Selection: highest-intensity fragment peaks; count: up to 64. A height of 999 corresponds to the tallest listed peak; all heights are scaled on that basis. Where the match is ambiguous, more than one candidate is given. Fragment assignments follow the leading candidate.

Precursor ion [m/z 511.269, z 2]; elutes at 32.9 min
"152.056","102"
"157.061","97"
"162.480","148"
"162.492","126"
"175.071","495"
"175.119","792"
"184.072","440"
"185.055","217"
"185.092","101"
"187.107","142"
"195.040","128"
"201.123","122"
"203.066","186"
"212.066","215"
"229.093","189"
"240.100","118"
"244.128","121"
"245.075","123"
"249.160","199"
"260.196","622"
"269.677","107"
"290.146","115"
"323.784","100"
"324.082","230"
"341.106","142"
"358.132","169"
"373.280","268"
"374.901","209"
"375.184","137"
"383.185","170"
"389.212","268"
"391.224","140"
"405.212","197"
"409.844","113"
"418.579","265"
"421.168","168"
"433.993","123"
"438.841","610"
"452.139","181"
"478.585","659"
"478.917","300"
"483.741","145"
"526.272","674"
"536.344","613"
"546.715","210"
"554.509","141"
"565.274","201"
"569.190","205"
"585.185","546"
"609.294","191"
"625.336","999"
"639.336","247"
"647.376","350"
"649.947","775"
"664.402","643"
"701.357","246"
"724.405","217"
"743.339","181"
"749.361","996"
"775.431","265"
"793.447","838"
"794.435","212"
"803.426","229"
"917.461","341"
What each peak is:
260.196 → y2 +LK
373.280 → y3 +I
536.344 → y4 +Y
664.402 → y5 +Q
793.447 → y6 +E
229.093 → b2 +NN
358.132 → b3 +E
647.376 → y5-NH3
775.431 → y6-H2O
212.066 → b2-NH3
341.106 → b3-NH3
405.212 → int(QYI)
421.168 → int(EQY)
Matches:
1) NNEQYILK (99%)
Mods: none; Elemental formula: C45H72N12O15; Calculated monoisotopic mass: 1020.5240 Da; Neutral mass: 1020.523 Da

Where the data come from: Sample organism: Carassius carassius. The sample: material: brain; extract: phosphopeptides (TiO2 enrichment). Digestion: trypsin. The spectra were recorded on Q Exactive.